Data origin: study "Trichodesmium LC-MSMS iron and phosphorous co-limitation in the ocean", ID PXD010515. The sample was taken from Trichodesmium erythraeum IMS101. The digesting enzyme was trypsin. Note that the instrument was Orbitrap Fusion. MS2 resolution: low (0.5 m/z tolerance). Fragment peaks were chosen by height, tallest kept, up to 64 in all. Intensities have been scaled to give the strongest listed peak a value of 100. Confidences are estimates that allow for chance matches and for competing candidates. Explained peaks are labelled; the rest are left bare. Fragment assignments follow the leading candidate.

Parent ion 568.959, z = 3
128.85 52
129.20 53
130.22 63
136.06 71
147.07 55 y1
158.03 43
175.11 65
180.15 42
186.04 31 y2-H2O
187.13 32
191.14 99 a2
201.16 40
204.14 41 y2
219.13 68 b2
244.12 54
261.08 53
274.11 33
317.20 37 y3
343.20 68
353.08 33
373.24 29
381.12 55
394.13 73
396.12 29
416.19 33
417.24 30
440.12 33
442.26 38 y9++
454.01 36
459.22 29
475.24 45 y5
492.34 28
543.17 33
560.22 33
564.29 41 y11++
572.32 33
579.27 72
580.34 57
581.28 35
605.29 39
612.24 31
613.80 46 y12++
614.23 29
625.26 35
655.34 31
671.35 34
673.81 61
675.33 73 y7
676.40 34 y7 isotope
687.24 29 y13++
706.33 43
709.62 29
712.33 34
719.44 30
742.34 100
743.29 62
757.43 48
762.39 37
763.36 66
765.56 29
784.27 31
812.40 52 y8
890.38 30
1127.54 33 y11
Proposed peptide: AFLM(ox)VDEAHSIGTIGK
Conf.: 0.99
Mods: oxidation on M4 | Molecular formula: C75H121N19O24S | Theoretical neutral mass: 1703.8553 Da | Backbone bonds with an ion: 11 of 15 | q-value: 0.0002 | Organism: Trichodesmium erythraeum | Precursor neutral mass: 1703.855 Da | Order taken from the database: A1-F2, D6-E7, S10-I11, G12-T13